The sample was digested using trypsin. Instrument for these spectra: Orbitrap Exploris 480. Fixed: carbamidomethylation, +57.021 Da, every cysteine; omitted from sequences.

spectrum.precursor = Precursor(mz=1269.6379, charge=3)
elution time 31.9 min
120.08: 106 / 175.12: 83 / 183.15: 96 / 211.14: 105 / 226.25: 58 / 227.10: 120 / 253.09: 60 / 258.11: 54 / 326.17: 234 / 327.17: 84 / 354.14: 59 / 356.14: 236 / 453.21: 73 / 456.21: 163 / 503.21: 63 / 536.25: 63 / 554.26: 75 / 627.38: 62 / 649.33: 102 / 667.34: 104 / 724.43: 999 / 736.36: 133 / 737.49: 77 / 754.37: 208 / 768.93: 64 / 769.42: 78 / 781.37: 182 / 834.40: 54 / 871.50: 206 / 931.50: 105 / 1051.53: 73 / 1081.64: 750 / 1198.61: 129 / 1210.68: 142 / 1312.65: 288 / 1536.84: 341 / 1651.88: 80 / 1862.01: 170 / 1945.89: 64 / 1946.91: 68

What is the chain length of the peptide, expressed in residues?
It has 33 residues.

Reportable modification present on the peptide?
Negative.

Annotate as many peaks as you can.
175.12 (y1 +R); 627.38 (y5); 724.43 (y6 +P); 871.50 (y7 +F); 1081.64 (y9 +PI); 1210.68 (y10 +E); 1536.84 (y13 +PTQ); 768.93 (y13^2); 1651.88 (y14 +D); 1862.01 (y16 +PL); 931.50 (y16^2); 253.09 (b2 +DH); 354.14 (b3 +T); 453.21 (b4 +V); 554.26 (b5 +T); 667.34 (b6 +L); 754.37 (b7 +S); 1051.53 (b10 +PSL); 1198.61 (b11 +F); 1312.65 (b12 +N); 834.40 (b15^2 +PEE); 1945.89 (b17 +FM); 536.25 (b5-H2O); 649.33 (b6-H2O); 736.36 (b7-H2O); 183.15 (int(PL-CO)); 211.14 (int(PL)); 227.10 (int(PE)); 258.11 (int(QE)); 326.17 (int(PLD)); 327.17 (int(PTQ)); 356.14 (int(PEE)); 456.21 (int(PTQE)); 120.08 (imm F); 769.42 (y13^2 13C)

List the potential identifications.
DHTVTLSPSLFNPEEFMPLDPTQEPIFPPELLR (confident, 99%)